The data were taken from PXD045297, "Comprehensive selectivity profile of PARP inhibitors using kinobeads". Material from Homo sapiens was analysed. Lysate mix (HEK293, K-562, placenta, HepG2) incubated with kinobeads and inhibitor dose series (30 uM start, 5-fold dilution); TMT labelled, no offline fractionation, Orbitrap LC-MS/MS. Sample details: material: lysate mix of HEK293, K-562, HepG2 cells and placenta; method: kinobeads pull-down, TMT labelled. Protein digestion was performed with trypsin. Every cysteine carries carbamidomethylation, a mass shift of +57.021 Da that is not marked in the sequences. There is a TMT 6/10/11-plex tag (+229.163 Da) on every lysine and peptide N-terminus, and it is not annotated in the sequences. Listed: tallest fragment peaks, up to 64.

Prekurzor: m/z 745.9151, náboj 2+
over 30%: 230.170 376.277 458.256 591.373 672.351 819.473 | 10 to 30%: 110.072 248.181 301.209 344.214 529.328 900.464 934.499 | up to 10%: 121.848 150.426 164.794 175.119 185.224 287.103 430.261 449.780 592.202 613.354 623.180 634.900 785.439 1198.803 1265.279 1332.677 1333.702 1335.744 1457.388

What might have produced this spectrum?
- NNVDLDNTK, almost certain, 99%

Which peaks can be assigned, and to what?
230.170 = whole tag, 344.214 = b(1)+, 376.277 = y(1)+, 430.261 = a(2)+, 458.256 = b(2)+, 529.328 = a(3)+, 591.373 = y(3)+, 672.351 = b(4)+, 785.439 = b(5)+, 819.473 = y(5)+, 900.464 = b(6)+, 934.499 = y(6)+

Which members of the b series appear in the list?
b1, b2, b4, b5 and b6.

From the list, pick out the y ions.
y1, y3, y5 and y6.

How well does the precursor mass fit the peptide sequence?
Computed m/z 745.9144, giving +1.0 ppm error.